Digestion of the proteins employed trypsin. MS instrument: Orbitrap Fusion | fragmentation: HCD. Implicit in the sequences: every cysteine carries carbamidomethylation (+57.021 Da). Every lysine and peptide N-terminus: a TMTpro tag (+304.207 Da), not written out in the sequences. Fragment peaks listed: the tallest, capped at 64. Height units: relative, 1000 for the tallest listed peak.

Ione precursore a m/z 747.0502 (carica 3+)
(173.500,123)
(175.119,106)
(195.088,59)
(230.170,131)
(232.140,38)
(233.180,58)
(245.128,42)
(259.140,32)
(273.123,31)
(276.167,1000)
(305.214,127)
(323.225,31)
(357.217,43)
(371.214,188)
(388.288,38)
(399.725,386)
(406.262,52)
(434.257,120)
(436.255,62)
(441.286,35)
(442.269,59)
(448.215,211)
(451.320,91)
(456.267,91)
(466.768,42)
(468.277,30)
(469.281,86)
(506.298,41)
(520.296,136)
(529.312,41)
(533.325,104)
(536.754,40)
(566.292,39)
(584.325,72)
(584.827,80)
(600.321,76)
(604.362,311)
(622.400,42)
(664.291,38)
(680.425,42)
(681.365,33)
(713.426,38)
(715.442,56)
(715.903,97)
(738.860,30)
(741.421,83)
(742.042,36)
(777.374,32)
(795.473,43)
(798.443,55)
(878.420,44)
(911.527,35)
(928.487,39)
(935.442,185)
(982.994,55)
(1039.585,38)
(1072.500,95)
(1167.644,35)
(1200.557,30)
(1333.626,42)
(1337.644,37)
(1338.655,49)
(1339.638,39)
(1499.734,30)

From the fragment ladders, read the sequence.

Charge 3+ and m/z 747.0502 put the neutral mass of the precursor at 2238.129 Da.

The y series goes from the C-terminus, and its starting value is water plus a proton (19.018):
y1 175.119: +156.101 = R
y2 276.167: +101.048 = T
y4 448.215: +172.048 = a gap that could be D + G
y6 664.291: +216.076 = a gap that could be D + T, or E + S
y7 777.374: +113.083 = L/I
y8 878.420: +101.046 = T
y9 935.442: +57.022 = G
y10 1072.500: +137.058 = H
y11 1200.557: +128.057 = Q
Going from the last y ion to the whole peptide (MH+): 1038.58 = an open gap

Series: b; read from: N-terminus; start: a proton (1.007):
b1 434.257: +433.250 = E with the terminal +304.21
b2 533.325: +99.068 = V
b3 604.362: +71.037 = A
b4 741.421: +137.059 = H
b5 798.443: +57.022 = G
b6 911.527: +113.084 = L/I
b7 1039.585: +128.058 = Q
b8 1167.644: +128.059 = Q

From these steps alone: EVAHGLQQHGTL[gap 216.076][gap 172.048]TR. I and L are not distinguished.

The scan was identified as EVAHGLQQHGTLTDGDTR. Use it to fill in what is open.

216.076 Da is TD, whose residues add up to 216.075.
172.048 Da is GD, whose residues add up to 172.048.
Calculated mass 2238.131 Da; observed 2238.129 Da.

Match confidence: 99%
Assigned peaks: {"y1": 175.119, "int(HG)": 195.088, "y2-NH3": 259.140, "y5-H2O^2": 273.123, "y2": 276.167, "cleaved tag": 305.214, "b4^2": 371.214, "b5^2": 399.725, "a1": 406.262, "b1": 434.257, "y4": 448.215, "b6^2": 456.267, "b7^2": 520.296, "b2": 533.325, "y10^2": 536.754, "b8^2": 584.325, "b8^2 13C": 584.827, "b3": 604.362, "y6": 664.291, "b10^2": 681.365, "a4": 713.426, "b4": 741.421, "y7": 777.374, "b5": 798.443, "y8": 878.420, "b6": 911.527, "y9": 935.442, "b7": 1039.585, "y10": 1072.500, "b8": 1167.644, "y11": 1200.557}